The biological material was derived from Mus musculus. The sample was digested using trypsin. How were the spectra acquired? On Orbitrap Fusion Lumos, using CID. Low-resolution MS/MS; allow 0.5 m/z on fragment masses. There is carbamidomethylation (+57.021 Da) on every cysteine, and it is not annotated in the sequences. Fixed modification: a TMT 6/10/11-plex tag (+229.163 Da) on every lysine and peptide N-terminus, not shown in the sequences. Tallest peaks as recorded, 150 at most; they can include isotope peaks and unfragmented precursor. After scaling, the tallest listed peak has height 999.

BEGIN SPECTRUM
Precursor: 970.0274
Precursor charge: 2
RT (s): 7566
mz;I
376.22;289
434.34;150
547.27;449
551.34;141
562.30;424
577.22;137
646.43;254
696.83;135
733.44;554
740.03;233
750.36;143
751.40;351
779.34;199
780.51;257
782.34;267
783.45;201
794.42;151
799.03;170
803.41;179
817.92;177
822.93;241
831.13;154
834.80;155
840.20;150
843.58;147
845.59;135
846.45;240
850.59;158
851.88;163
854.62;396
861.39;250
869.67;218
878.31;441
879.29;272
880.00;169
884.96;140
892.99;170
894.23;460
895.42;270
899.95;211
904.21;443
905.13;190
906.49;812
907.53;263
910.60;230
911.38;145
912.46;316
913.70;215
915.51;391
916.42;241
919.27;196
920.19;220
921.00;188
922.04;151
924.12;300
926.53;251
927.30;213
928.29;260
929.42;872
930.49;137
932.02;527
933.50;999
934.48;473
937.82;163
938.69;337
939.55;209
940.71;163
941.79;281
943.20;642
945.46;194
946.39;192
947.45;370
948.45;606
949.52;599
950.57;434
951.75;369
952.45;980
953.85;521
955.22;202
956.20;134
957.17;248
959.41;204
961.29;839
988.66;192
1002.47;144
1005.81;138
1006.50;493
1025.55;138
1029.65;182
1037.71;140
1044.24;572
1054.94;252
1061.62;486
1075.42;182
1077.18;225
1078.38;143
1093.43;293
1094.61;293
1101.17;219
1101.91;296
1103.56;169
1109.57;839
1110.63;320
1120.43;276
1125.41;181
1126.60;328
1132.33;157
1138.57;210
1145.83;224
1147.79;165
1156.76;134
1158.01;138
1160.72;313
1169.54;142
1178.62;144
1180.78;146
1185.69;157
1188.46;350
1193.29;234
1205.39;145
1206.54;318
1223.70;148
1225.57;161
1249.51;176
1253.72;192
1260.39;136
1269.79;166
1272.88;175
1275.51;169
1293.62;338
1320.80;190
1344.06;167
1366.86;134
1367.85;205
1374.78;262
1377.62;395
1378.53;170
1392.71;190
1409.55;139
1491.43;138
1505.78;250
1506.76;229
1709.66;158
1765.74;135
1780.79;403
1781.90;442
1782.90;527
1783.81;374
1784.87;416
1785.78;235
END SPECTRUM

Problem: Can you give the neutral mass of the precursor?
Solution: A neutral mass of 1938.040 Da follows from (m/z − 1.00728) × 2.

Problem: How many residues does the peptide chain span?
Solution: Number of residues: 14.

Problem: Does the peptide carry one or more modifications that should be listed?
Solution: None.

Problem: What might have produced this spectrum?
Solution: GFQGCVQSLSVNGK (prob. 99%)

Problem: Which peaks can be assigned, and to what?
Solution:
- y1, 376.22
- y3, 547.27
- y4, 646.43
- y5, 733.44
- y6, 846.45
- y7, 933.50
- y8, 1061.62
- y9, 1160.72
- y10, 1320.80
- y11, 1377.62
- y12, 1505.78
- b2, 434.34
- b3, 562.30
- b5, 779.34
- b6, 878.31
- b7, 1006.50
- b8, 1093.43
- b9, 1206.54
- b10, 1293.62
- b11, 1392.71
- b6-NH3, 861.39
- b11-H2O, 1374.78
- a5, 751.40
- p-H2O(2+), 961.29
- b6 iso1, 879.29
- y7 iso1, 934.48
- y11 iso1, 1378.53

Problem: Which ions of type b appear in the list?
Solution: b2, b3, b5, b6, b7, b8, b9, b10 and b11.

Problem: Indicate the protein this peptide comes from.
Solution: Pikachurin (Egflam, Q4VBE4), residues 530 to 543.